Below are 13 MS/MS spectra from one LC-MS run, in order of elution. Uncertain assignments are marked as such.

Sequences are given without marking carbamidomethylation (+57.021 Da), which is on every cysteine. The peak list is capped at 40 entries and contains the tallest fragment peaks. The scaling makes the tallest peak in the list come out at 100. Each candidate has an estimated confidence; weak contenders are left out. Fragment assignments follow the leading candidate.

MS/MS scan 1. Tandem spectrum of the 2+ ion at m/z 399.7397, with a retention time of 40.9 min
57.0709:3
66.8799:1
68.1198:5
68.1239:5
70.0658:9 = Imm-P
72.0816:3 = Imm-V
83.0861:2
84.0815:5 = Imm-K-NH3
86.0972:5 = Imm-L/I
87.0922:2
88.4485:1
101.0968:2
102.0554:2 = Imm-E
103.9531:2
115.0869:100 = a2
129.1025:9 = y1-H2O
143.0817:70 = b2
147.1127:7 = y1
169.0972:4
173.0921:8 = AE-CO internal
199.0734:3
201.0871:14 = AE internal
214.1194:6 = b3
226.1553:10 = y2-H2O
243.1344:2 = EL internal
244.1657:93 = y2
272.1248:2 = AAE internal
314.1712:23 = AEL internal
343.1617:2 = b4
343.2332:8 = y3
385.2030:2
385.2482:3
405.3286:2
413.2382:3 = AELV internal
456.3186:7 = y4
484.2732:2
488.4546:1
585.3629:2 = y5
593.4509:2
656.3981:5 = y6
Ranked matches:
- AAAELVPK, probability 99%
Modifications: none
Chemical formula: C36H63N9O11
Calculated mass: 797.4647 Da
Bond coverage: 6 of 7
Residues the ladder does not order: none

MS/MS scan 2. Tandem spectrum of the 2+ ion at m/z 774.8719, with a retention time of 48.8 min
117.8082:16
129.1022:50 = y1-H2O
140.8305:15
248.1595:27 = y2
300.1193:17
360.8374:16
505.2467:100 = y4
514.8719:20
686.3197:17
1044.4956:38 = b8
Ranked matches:
- KEDEEKWVPCTK, probability 60%
- other, probability 40%

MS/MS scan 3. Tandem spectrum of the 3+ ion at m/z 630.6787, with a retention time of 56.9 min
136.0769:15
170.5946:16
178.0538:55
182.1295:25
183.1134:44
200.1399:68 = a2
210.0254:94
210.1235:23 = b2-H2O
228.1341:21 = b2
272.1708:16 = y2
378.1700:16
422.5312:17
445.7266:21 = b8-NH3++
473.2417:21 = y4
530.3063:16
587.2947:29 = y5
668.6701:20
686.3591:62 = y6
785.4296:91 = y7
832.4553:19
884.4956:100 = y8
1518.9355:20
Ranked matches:
- QVLEKDGHVVVVNSNPR, probability 90%
Modifications: none
Chemical formula: C81H136N26O26
Calculated mass: 1889.0119 Da
Bond coverage: 7 of 16
Taxon: Chlamydomonas reinhardtii
Residues the ladder does not order: Q1-V2, L3-V9, S14-N15, P16-R17

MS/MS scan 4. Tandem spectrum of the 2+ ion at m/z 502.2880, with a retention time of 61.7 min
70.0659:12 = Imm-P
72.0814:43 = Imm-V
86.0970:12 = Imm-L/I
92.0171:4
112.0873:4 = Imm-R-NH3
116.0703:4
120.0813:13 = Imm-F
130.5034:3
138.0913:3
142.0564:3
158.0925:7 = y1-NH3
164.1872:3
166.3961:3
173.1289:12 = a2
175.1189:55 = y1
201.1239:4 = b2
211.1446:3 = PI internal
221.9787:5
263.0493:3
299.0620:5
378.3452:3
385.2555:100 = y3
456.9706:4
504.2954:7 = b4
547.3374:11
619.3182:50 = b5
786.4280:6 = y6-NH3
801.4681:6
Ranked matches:
- VTFRDPIR, probability 90%
Modifications: none
Chemical formula: C45H74N14O12
Calculated mass: 1002.5611 Da
Bond coverage: 4 of 7
Taxon: Chlamydomonas reinhardtii
Residues the ladder does not order: V1-T2, F3-R4, P6-I7

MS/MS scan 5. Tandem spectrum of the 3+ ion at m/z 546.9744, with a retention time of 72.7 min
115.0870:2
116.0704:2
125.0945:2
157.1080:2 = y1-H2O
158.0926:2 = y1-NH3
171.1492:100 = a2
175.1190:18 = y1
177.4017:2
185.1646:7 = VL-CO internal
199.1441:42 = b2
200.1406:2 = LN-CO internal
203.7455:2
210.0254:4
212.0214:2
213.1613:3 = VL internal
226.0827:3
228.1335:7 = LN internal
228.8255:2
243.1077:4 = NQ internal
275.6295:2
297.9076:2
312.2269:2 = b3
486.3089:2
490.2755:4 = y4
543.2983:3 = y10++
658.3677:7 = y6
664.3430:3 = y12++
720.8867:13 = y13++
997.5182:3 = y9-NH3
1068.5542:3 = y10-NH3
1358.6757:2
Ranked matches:
- VVLNQAAERPAPFAR, probability 90%
Modifications: none
Chemical formula: C73H119N23O20
Calculated mass: 1637.9002 Da
Bond coverage: 6 of 14
Taxon: Chlamydomonas reinhardtii
Residues the ladder does not order: N4-Q5, A6-R9, P10-A11, P12-A14

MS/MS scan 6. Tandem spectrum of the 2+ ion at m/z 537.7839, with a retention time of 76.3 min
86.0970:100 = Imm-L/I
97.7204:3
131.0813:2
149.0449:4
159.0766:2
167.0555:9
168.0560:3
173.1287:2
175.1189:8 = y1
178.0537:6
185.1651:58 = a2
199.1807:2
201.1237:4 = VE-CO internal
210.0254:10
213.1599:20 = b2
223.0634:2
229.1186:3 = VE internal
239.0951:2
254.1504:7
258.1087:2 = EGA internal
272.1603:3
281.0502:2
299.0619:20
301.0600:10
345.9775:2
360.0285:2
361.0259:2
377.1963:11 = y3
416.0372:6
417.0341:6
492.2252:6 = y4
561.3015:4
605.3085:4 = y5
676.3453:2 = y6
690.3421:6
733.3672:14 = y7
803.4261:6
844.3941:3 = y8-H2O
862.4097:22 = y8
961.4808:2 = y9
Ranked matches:
- IVEGALDAMR, probability 99%
Modifications: none
Chemical formula: C45H79N13O15S
Calculated mass: 1073.5539 Da
Bond coverage: 8 of 9
Taxon: Chlamydomonas reinhardtii
Residues the ladder does not order: A8-M9

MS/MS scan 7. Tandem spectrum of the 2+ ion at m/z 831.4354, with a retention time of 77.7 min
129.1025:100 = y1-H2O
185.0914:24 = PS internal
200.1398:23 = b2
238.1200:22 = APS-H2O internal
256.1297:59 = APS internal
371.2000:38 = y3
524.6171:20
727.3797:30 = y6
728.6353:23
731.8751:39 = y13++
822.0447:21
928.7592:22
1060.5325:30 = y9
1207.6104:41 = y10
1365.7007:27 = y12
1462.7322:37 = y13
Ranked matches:
- KAPSAFGLYLQDHSK, probability 90%
Modifications: none
Chemical formula: C76H116N20O22
Calculated mass: 1660.8573 Da
Bond coverage: 6 of 14
Taxon: Chlamydomonas reinhardtii
Residues the ladder does not order: K1-A2, S4-A5, G7-Y9, L10-D12, H13-K15

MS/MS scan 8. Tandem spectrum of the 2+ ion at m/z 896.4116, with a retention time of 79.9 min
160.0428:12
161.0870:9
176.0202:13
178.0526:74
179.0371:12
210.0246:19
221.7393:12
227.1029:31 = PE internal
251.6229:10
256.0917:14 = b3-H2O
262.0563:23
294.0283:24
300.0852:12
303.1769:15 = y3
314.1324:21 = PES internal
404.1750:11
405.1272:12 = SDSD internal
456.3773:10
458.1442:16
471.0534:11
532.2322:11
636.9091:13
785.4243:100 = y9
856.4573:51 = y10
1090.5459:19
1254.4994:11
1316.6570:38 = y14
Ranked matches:
- ASDSDPESFAPGSAAVGAR, probability 90%
Modifications: none
Chemical formula: C74H114N22O30
Calculated mass: 1790.8071 Da
Bond coverage: 4 of 18
Taxon: Chlamydomonas reinhardtii
Residues the ladder does not order: A1-D5, P6-F9, P11-V16, G17-R19

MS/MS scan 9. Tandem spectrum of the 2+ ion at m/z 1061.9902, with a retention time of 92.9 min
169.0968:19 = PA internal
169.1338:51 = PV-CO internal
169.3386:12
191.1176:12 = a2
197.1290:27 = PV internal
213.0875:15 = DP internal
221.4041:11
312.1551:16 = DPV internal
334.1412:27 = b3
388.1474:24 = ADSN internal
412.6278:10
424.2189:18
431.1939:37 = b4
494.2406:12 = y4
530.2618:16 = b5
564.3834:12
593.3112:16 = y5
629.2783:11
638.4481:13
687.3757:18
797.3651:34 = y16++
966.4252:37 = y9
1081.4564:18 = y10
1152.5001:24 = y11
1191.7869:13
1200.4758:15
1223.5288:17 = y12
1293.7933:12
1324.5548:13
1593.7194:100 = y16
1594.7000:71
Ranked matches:
- AFDPVPATTAADSNGDVSTMR, probability 99%
Modifications: none
Chemical formula: C88H139N25O34S
Calculated mass: 2121.9637 Da
Bond coverage: 9 of 20
Taxon: Chlamydomonas reinhardtii
Residues the ladder does not order: A1-D3, P6-T9, S13-D16, S18-R21

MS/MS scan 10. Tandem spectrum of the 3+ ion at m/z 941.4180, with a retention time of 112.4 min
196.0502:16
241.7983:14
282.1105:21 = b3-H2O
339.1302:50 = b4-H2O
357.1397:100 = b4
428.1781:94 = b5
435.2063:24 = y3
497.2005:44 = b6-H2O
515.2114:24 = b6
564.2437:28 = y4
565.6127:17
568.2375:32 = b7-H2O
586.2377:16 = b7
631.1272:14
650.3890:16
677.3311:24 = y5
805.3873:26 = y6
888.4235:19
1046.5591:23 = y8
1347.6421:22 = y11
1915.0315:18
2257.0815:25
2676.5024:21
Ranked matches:
- (-17.03)-QTSGASASSSGGSGPGSEADDIKQLEEMR, probability 90%
Modifications: cyclisation to pyroglutamate on the N-terminus
Chemical formula: C111H180N34O50S
Calculated mass: 2821.2308 Da
Bond coverage: 10 of 28
Taxon: Chlamydomonas reinhardtii
Residues the ladder does not order: Q1-G4, S8-E18, A19-D21, I22-K23, E27-R29

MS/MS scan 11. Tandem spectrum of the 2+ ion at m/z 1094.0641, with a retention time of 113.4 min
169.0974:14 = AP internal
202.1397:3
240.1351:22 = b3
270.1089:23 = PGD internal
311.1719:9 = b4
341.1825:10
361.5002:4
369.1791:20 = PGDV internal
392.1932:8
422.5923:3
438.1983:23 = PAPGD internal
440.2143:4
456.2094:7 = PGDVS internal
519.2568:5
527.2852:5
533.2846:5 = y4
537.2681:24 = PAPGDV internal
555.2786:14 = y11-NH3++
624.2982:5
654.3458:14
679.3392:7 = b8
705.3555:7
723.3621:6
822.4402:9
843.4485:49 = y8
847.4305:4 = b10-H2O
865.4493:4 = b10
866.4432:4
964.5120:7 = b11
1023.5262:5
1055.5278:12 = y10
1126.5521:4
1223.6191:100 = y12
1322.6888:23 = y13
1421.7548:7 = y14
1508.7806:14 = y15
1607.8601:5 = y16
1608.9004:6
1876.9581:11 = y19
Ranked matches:
- AAPAPGDVSVVPAPDGPGVTAWR, probability 98%
Modifications: none
Chemical formula: C98H151N27O30
Calculated mass: 2186.1120 Da
Bond coverage: 10 of 22
Taxon: Chlamydomonas reinhardtii
Residues the ladder does not order: A1-P3, P5-D7, P12-A13, P14-D15, G16-V19, T20-R23

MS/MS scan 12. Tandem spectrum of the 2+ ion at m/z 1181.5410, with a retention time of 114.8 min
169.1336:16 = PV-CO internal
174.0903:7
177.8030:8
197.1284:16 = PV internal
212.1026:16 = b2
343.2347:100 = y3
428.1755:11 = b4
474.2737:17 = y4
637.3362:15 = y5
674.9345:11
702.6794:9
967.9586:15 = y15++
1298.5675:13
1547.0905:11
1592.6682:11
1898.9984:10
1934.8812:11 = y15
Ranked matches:
- NPTDPYLMYREETDYMPVK, probability 90%
Modifications: none
Chemical formula: C105H156N24O34S2
Calculated mass: 2361.0657 Da
Bond coverage: 5 of 18
Taxon: Chlamydomonas reinhardtii
Residues the ladder does not order: N1-P2, T3-D4, P5-D14, P17-K19

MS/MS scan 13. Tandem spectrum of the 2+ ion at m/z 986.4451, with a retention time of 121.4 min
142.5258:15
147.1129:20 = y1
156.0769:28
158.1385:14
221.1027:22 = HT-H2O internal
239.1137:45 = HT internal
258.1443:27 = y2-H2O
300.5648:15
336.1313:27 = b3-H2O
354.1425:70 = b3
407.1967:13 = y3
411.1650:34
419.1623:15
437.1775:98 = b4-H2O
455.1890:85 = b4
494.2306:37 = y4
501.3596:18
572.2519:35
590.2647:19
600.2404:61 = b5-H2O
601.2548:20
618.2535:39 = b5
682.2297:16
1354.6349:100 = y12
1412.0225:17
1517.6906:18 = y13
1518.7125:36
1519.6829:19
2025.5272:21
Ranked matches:
- TDHTYPTGFMDVISMEK, probability 90%
Modifications: none
Chemical formula: C86H130N20O29S2
Calculated mass: 1970.8754 Da
Bond coverage: 6 of 16
Taxon: Chlamydomonas reinhardtii
Residues the ladder does not order: T1-H3, P6-I13, M15-E16

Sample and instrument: Sample: Chlamydomonas reinhardtii. The study characterises the mitochondrial ribosome of the green alga Chlamydomonas reinhardtii by biochemistry, cryo-EM, cryo-ET and amiRNA knockdowns. Mitoribosomes were isolated from purified mitochondria by sucrose density gradients, and gradient fractions were analysed by nanoLC-MS/MS to identify their protein composition. Only one run is deposited here. Methanol/ammonium acetate precipitation, DTT reduction, iodoacetamide alkylation, trypsin digestion; nanoLC (C18, 160 min gradient) on Q Exactive Plus, positive mode DDA, HCD top10. Protein digestion was performed with trypsin.